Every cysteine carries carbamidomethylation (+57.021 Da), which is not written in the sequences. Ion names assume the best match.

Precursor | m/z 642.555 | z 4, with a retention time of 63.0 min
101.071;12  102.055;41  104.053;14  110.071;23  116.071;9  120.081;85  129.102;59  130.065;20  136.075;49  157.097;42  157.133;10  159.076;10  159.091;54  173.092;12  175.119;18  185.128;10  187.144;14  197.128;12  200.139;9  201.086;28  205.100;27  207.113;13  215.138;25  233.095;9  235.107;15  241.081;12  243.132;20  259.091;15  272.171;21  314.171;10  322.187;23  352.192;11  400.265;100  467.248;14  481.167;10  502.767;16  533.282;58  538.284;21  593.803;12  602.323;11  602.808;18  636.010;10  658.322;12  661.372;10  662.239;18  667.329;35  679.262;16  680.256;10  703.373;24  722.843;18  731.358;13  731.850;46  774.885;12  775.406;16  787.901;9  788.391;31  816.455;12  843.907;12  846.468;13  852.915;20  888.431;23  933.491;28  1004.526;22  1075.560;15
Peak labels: y(1)+ +R = 175.119; y(2)+ +F = 322.187; y(4)+ +PN = 533.282; y(5)+ +K = 661.372; y(8)+ +SAN = 933.491; y(8)++ = 467.248; y(9)+ +A = 1004.526; y(9)++ = 502.767; y(10)+ +A = 1075.560; y(10)++ = 538.284; y(11)++ +Q[Deamidated] = 602.808; y(12)++ +E = 667.329; y(13)++ +E = 731.850; y(14)++ +L = 788.391; y(15)++ +E = 852.915; y(16)++ +A = 888.431; b(7)+ = 679.262; y(11)-H2O++ = 593.803; y(12)-H2O++ = 658.322; y(13)-H2O++ = 722.843; y(15)-H2O++ = 843.907; b(2)-H2O+ = 233.095; b(7)-NH3+ = 662.239; int AL-CO = 157.133; int AS = 159.076; int AE-CO = 173.092; int AL = 185.128; int AE = 201.086; int EL-CO = 215.138; int EE-H2O = 241.081; int EL = 243.132; int EE = 259.091; int LAE = 314.171; immonium E = 102.055; immonium F = 120.081; immonium Y = 136.075
Match: YSNDGAALAELEEQ[Deamidated]AASANKPNFR (confidence 99%)
Modifications: deamidation on Q14
Molecular formula: C109H167N31O41
Share of listed intensity explained: 58%
Protein's organism: Homo sapiens

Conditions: Material from Homo sapiens was analysed. Sample details: material: ejaculated spermatozoa. Cleaved with trypsin. Frag. method: HCD.